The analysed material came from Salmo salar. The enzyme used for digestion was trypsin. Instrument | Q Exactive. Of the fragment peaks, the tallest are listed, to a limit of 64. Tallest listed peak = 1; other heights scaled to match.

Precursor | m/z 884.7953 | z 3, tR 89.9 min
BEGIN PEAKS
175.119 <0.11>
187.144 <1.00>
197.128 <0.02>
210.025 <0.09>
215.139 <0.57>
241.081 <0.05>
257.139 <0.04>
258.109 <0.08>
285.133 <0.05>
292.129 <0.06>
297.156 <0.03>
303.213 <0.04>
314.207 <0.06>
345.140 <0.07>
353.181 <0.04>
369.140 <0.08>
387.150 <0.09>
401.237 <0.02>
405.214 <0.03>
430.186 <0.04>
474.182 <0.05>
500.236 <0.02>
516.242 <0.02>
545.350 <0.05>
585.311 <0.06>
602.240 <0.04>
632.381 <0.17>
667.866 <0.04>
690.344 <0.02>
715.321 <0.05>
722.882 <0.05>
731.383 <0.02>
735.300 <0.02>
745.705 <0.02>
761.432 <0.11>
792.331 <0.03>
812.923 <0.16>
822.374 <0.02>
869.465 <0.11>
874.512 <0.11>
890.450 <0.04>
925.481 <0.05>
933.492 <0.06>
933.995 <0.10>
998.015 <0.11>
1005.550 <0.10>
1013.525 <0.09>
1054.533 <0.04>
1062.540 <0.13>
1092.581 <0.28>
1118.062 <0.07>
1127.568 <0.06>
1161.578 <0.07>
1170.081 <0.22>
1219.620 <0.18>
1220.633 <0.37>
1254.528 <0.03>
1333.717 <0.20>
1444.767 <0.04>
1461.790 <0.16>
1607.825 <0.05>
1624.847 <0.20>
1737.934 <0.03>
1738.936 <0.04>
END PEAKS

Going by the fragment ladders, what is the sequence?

The precursor at m/z 884.7953 with charge 3+ has a neutral mass of 2651.364 Da.

y series, read from the C-terminus, starting from water plus a proton (19.018):
y1 175.119: +156.101 = R
y2 303.213: +128.094 = K
y4 545.350: +242.137 = tentatively E + L/I, or K + N, order unknown
y5 632.381: +87.031 = S
y6 761.432: +129.051 = E
y7 874.512: +113.080 = L/I
y8 1005.550: +131.038 = M
y9 1092.581: +87.031 = S
y10 1220.633: +128.052 = Q
y11 1333.717: +113.084 = L/I
y12 1461.790: +128.073 = Q
y13 1624.847: +163.057 = Y
y14 1737.934: +113.087 = L/I
Final y -> MH+: 914.44 = a stretch of undetermined residues

b ions read from the N-terminal end; the starting point is a proton (1.007):
b2 215.139: +214.132 = tentatively L/I + T, order unknown
b3 314.207: +99.068 = V
b4 401.237: +87.030 = S

From b 401.237, y 1737.934 and the neutral mass: 514.21 = a stretch of undetermined residues

Together the steps give [214.132]VS[514.21]LYQLQSMLES[242.137]KR, with each open stretch written as its mass. Leu and Ile weigh the same, so both are written L.

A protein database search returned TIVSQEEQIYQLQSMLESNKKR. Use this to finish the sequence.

- TI: calculated 214.132, observed 214.132
- QEEQ: calculated 514.202, observed 514.21
- NK: calculated 242.138, observed 242.137
Peptide mass: 2651.359 Da (calculated).

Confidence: very high, 99%
Peak identities:
175.12  y1
187.14  a2
197.13  b2-18
215.14  b2
258.11  int. QE
292.13  int. YQ
303.21  y2
314.21  b3
345.14  int. SQE
369.14  int. QEE-18
387.15  int. QEE
401.24  b4
405.21  int. QIY
474.18  int. SQEE
500.24  int. EEQI
545.35  y4
632.38  y5
722.88  y12-17^2
731.38  y12^2
761.43  y6
812.92  y13^2
869.47  y14^2
874.51  y7
933.49  y15^2
934.00  y15^2 isotope
998.02  y16^2
1005.55  y8
1062.54  y17^2
1092.58  y9
1118.06  y18-17^2
1161.58  y19-17^2
1170.08  y19^2
1219.62  y20^2
1220.63  y10
1333.72  y11
1444.77  y12-17
1461.79  y12
1607.83  y13-17
1624.85  y13
1737.93  y14
1738.94  y14 isotope